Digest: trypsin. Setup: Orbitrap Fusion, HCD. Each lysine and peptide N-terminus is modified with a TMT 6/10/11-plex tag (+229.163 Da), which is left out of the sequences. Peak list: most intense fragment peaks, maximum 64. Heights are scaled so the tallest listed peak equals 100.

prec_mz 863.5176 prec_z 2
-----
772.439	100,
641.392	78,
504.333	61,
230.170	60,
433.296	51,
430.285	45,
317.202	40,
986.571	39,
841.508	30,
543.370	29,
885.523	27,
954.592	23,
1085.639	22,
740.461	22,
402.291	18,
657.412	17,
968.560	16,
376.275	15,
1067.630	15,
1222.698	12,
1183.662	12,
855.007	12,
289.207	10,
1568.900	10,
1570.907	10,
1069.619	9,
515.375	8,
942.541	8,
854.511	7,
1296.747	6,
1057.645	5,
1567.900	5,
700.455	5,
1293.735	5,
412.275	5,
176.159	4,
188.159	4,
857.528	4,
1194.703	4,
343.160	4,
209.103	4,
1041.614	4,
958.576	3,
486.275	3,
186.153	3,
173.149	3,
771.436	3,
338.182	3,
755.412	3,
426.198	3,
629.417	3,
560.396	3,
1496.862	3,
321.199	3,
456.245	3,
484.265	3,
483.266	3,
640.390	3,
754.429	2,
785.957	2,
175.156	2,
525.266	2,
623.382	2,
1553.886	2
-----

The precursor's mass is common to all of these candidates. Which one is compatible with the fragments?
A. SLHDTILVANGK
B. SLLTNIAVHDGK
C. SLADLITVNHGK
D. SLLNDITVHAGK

Candidate D, SLLNDITVHAGK. b and y ions matched to peaks: 6 for A, 9 for B, 6 for C and 20 for D.

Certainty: confident, 99%
Fragment annotation: 376.28 (y1), 433.30 (y2), 504.33 (y3), 641.39 (y4), 740.46 (y5), 841.51 (y6), 954.59 (y7), 1069.62 (y8), 1183.66 (y9), 1296.75 (y10), 317.20 (b1), 430.29 (b2), 543.37 (b3), 657.41 (b4), 772.44 (b5), 885.52 (b6), 986.57 (b7), 1085.64 (b8), 1222.70 (b9), 1293.74 (b10), 623.38 (y4-H2O), 412.28 (b2-H2O), 640.39 (b4-NH3), 754.43 (b5-H2O), 755.41 (b5-NH3), 968.56 (b7-H2O), 1067.63 (b8-H2O), 289.21 (a1), 402.29 (a2), 515.38 (a3), 629.42 (a4), 857.53 (a6), 958.58 (a7), 1057.65 (a8), 1194.70 (a9), 854.51 (prec-H2O++), 855.01 (prec-NH3++), 209.10 (internal-HA), 338.18 (internal-TVH), 343.16 (internal-LND), 456.25 (internal-LLND), 230.17 (cleaved tag)